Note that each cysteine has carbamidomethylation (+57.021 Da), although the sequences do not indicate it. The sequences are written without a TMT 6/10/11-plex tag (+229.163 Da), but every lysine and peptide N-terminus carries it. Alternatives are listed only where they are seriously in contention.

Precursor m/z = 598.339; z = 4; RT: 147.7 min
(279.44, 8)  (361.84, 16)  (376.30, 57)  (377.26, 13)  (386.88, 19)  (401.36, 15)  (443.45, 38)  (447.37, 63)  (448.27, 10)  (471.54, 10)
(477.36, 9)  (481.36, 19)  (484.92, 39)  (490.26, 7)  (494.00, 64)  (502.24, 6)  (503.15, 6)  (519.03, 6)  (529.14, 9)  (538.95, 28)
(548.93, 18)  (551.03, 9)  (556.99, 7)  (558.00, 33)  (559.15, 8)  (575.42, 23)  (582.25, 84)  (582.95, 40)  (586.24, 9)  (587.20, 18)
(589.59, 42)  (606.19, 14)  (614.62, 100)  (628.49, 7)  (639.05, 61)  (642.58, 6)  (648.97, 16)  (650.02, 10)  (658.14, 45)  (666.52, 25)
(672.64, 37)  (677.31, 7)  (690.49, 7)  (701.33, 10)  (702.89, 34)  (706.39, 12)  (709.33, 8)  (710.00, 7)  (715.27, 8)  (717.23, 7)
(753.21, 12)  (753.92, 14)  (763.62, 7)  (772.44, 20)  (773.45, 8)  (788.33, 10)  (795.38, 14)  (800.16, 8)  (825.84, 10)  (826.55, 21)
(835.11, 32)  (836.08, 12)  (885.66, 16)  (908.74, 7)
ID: SAIEAALTQLSDPAAFQAK
Conf.: firm
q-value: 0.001; Taxon: Paratrimastix pyriformis; Cleavage: one end was not made by the enzyme
Ions assigned: y4++ 361.84, y1 376.30, y1 isotope 377.26, y2 447.37, y2 isotope 448.27, y7++ 481.36, y8++ 538.95, b9-H2O++ 548.93, b9++ 558.00, y3 575.42, y9++ 582.25, b10++ 614.62, y10++ 639.05, b11++ 658.14, y11++ 702.89, b12-H2O++ 706.39, b6 772.44, b6 isotope 773.45, b15++ 835.11, b7 885.66, b16++ 908.74

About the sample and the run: Organism of origin: Paratrimastix pyriformis. The sample: material: cells; tmt channels: differential centrifugation subcellular fractions (LOPIT). The proteins underwent trypsin digestion. The peptide ions were fragmented by CID; the mass spectrometer was Orbitrap Fusion. The fragment scans are low resolution (about ±0.5 m/z).